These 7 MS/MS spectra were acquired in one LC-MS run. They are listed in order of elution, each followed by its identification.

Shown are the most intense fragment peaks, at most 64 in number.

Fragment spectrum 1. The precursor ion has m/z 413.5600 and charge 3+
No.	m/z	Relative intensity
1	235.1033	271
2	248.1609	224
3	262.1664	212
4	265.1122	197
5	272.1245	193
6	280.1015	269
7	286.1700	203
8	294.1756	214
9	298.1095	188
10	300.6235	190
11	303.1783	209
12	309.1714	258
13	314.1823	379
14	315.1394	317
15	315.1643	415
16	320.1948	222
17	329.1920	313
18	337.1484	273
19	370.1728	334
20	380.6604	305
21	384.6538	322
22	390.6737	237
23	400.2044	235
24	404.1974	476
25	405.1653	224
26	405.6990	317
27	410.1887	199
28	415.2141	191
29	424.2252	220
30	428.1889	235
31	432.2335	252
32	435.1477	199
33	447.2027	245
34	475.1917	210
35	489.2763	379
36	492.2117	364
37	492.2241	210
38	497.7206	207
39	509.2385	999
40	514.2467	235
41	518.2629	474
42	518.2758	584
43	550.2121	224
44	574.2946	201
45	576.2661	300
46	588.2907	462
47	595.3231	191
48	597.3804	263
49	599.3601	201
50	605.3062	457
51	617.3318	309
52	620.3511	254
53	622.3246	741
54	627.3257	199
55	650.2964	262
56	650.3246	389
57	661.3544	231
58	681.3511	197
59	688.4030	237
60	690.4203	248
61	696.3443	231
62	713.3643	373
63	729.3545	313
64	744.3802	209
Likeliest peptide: KNHELVWQGK
Assignment confidence: high
Matched intensity: 21%
Bond coverage: 3 of 9
Measured neutral mass: 1237.658 Da
Assignments:
ion	m/z
y5^2+	309.1714
y3-NH3	315.1643
b4-NH3	492.2241
b4	509.2385
y4	518.2758
b5-NH3	605.3062
y5	617.3318
b5	622.3246

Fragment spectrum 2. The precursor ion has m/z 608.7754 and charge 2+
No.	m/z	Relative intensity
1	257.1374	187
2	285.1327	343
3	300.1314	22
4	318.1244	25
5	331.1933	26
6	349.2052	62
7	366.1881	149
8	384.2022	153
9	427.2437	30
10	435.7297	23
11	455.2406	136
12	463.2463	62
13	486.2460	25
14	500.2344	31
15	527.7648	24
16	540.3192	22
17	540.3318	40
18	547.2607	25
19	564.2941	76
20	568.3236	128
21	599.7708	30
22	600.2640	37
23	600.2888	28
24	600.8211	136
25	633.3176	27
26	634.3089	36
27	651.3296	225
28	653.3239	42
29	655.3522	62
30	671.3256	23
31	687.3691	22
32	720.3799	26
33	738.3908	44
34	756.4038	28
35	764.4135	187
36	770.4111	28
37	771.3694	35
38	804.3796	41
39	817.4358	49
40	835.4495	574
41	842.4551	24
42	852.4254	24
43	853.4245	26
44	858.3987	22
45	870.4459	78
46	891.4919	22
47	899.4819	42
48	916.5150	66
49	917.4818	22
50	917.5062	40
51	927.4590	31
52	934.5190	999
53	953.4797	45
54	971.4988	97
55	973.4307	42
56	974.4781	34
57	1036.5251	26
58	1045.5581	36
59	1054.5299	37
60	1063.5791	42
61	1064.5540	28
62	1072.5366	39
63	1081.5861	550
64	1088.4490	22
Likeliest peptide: KDDSHWWSR
Assignment confidence: high
Matched intensity: 4%
Bond coverage: 5 of 8
Measured neutral mass: 1215.536 Da
Assignments:
ion	m/z
precursor-H2O^2+	599.7708
precursor-NH3^2+	600.2640
y4	634.3089
y5	771.3694
y6	858.3987
y7	973.4307
y8	1088.4490

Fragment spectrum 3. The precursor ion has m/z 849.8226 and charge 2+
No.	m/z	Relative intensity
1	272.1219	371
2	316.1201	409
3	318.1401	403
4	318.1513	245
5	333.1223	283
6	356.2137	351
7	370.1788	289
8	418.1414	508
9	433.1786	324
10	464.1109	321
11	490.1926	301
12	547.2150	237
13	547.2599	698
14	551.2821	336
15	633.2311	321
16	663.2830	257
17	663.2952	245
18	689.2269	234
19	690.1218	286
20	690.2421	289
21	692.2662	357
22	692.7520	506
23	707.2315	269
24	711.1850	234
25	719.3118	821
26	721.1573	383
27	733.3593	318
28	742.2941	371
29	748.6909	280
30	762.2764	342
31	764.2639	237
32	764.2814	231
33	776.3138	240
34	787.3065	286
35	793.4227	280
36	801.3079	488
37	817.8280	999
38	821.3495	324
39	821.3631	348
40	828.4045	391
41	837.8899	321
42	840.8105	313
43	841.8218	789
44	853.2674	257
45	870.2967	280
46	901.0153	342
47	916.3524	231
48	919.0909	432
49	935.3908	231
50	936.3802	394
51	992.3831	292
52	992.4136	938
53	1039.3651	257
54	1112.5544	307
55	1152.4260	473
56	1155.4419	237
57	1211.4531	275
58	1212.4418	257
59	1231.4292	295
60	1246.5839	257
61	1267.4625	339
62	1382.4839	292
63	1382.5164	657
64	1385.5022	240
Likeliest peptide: M[+15.9949]AVDGGC[+57.0215]GDTGDWEGR
Assignment confidence: very high
Matched intensity: 28%
Bond coverage: 9 of 15
Measured neutral mass: 1697.631 Da
Assignments:
ion	m/z
b3	318.1513
b4	433.1786
b5	490.1926
b6	547.2150
y4	547.2599
b7-H2O	689.2269
y6	719.3118
b8	764.2639
y15^2+	776.3138
precursor-CH4SO^2+	817.8280
precursor-H2O^2+	840.8105
b10-CH4SO	916.3524
y8	935.3908
y9	992.4136
y10	1152.4260

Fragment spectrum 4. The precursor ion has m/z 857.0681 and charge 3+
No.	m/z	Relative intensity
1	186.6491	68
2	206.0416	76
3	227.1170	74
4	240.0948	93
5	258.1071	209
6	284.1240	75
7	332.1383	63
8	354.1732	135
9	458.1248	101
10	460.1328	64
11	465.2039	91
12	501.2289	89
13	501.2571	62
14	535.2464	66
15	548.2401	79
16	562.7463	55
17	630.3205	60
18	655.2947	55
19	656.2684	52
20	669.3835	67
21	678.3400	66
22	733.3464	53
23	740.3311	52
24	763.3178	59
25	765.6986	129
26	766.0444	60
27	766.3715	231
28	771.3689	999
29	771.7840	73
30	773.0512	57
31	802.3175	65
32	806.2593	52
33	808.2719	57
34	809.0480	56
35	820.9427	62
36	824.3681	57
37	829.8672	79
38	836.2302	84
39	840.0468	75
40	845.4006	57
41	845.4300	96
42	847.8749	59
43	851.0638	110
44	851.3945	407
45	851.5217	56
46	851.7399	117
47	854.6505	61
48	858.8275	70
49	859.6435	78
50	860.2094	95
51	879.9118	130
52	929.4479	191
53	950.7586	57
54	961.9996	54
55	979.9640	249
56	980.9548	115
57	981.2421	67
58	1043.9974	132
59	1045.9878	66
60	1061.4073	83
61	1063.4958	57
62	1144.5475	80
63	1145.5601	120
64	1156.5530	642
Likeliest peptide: EQPQQTVIADHSLSASHMETTMK
Assignment confidence: high
Matched intensity: 47%
Bond coverage: 7 of 22
Measured neutral mass: 2568.182 Da
Assignments:
ion	m/z
b2-H2O	240.0948
b2	258.1071
b4-H2O	465.2039
y6	740.3311
y21^3+	771.3689
precursor-H2O^3+	851.0638
precursor-NH3^3+	851.3945
y16^2+	879.9118
y17^2+	929.4479
y18^2+	979.9640
b18^2+	980.9548
y19^2+	1043.9974
y21^2+	1156.5530

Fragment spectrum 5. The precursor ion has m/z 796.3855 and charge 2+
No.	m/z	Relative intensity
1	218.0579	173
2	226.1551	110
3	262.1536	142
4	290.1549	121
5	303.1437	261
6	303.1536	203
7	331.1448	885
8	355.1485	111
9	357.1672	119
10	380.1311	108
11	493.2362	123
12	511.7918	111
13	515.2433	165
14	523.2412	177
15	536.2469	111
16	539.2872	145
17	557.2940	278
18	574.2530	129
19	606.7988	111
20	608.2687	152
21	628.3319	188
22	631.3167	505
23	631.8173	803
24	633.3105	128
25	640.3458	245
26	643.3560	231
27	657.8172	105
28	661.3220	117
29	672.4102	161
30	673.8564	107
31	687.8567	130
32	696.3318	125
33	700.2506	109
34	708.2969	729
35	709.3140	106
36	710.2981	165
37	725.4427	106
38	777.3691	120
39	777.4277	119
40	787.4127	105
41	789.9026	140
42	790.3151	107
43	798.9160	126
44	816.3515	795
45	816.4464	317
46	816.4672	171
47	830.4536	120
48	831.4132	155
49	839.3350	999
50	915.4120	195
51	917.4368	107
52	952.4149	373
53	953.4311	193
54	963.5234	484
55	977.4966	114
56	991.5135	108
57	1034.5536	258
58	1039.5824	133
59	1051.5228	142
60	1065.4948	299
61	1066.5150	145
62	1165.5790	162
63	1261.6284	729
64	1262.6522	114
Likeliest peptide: C[+57.0215]GIPVIIMGETGC[+57.0215]GK
Assignment confidence: high
Matched intensity: 36%
Bond coverage: 6 of 14
Measured neutral mass: 1590.756 Da
Assignments:
ion	m/z
b2	218.0579
a3	303.1437
b3	331.1448
y12^2+	631.3167
b6	640.3458
y13^2+	687.8567
y7	708.2969
y8	839.3350
y9	952.4149
y10	1065.4948
y12	1261.6284

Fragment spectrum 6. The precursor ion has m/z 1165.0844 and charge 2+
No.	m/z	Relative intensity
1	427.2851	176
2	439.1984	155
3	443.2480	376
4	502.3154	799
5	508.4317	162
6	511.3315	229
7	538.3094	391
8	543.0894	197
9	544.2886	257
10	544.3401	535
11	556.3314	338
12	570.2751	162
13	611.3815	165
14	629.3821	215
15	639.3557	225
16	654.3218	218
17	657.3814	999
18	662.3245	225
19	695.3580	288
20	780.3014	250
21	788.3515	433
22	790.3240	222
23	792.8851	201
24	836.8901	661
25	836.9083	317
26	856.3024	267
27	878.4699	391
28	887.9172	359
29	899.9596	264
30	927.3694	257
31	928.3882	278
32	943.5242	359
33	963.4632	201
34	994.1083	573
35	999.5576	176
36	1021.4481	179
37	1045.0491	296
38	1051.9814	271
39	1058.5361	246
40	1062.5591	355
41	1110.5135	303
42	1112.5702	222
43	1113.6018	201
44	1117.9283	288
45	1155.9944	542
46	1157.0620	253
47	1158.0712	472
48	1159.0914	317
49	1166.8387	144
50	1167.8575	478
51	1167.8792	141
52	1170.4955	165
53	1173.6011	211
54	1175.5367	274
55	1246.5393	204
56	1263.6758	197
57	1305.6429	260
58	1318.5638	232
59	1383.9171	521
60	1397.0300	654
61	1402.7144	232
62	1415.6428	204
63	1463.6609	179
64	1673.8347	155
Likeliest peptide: LLESLTPLC[+57.0215]EDDNQAQEIIK
Assignment confidence: high
Matched intensity: 25%
Bond coverage: 8 of 19
Measured neutral mass: 2328.154 Da
Assignments:
ion	m/z
b4	443.2480
y4	502.3154
b5	556.3314
a6	629.3821
b6-H2O	639.3557
b6	657.3814
y13^2+	788.3515
y14^2+	836.8901
y8	943.5242
y18^2+	1051.9814
y9	1058.5361

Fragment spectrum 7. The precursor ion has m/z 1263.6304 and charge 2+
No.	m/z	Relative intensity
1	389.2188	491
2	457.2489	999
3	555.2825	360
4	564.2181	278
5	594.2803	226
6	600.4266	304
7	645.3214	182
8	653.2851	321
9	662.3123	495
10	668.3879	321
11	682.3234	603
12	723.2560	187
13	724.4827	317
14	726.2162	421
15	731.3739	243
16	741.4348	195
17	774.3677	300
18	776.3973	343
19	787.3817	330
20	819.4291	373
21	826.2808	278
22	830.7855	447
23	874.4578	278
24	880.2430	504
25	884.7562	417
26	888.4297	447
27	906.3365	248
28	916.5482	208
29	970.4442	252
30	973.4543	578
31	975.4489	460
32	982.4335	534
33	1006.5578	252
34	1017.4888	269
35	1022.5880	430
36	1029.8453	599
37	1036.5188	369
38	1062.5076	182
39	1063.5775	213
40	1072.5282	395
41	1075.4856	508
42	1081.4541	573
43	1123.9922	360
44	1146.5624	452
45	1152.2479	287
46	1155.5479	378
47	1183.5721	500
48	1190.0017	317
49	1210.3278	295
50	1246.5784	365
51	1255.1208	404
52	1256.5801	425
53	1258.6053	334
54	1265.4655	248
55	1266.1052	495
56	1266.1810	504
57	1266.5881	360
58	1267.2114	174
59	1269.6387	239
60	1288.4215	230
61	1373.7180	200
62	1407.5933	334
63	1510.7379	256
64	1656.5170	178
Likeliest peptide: [-17.0265]-QMLVNAFTEQILPHFSTEGPQR
Assignment confidence: high
Matched intensity: 17%
Bond coverage: 8 of 21
Measured neutral mass: 2525.246 Da
Assignments:
ion	m/z
y4	457.2489
y7	774.3677
b7	787.3817
b8	888.4297
b9	1017.4888
y18^2+	1036.5188
y10	1155.5479
precursor-NH3^2+	1255.1208
b11	1258.6053

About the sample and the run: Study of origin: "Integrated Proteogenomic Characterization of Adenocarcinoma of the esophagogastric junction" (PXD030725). Source organism: Homo sapiens. Proteomic and phosphoproteomic profiling of esophagogastric junction adenocarcinoma tumors and paired normal adjacent tissues from patients. The design supports tumor versus normal adjacent tissue comparisons and comparison of proteomic subtypes among tumors. Experimental condition: material: esophagogastric junction tissue. Cleaved with trypsin. The mass spectrometer was autoflex.